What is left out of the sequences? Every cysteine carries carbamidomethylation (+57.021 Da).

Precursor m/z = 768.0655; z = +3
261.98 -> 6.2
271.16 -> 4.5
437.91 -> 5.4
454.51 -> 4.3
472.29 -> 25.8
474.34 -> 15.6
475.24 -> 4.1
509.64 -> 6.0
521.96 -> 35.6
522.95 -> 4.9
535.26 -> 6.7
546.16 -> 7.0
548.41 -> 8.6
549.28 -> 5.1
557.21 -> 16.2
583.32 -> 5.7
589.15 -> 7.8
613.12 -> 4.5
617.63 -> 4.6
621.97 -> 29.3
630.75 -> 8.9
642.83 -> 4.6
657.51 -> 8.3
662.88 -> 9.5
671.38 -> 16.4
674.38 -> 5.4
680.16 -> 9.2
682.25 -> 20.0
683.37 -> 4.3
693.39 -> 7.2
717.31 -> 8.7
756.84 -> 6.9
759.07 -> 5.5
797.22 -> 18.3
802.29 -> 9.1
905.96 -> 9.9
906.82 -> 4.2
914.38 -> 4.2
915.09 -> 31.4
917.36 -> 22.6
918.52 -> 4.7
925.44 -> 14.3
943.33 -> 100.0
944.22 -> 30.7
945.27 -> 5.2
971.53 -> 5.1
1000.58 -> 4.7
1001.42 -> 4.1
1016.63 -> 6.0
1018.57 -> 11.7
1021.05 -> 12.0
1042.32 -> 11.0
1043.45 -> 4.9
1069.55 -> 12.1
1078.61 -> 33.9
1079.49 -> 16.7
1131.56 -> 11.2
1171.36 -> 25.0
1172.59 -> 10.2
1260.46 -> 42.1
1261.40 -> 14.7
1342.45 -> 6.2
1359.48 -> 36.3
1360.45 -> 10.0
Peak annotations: y2 +DK 261.98; y4 +LV 474.34; y5 +D 589.15; y6 +K 717.31; y8 +PE 943.33; y8++ 472.29; y9 +V 1042.32; y9++ 521.96; y10 +E 1171.36; y11++ +I 642.83; y12++ +T 693.39; y16++ 914.38; y18++ +FG 1016.63; b2 +NR 271.16; b5 +FGA 546.16; b6 +Q 674.38; b7 +Q 802.29; b8 +D 917.36; b9 +T 1018.57; b9++ 509.64; b10 +I 1131.56; b11 +E 1260.46; b11++ 630.75; b12 +V 1359.48; b12++ 680.16; b16++ 915.09; b17++ +L 971.53; b18++ +V 1021.05; b19++ +D 1078.61; y8-H2O 925.44; b10-H2O++ 557.21; b11-H2O++ 621.97; b12-H2O++ 671.38; b19-H2O++ 1069.55; b8 M+1 918.52; y8 M+1 944.22; y9 M+1 1043.45; b11 M+1 1261.40; b12 M+1 1360.45
Match: NRFGAQQDTIEVPEKDLVDK
Confidence in the match: 99%
Competing matches: none close
Modifications: none
Formula: C99H160N28O35
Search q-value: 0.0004
Measured neutral mass: 2301.175 Da
Residues the ladder does not order: N1-R2, F3-G4, P13-E14

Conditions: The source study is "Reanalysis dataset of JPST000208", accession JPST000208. Sample species: Homo sapiens. Recorded for this sample: material: cultured cells; health: colorectal cancer; mixed cell lines: SW480 (non-metastatic) and SW620 (metastatic). Protease for the digest: trypsin. Instrument used: LTQ Orbitrap Velos. MS2 resolution: low (0.5 m/z tolerance).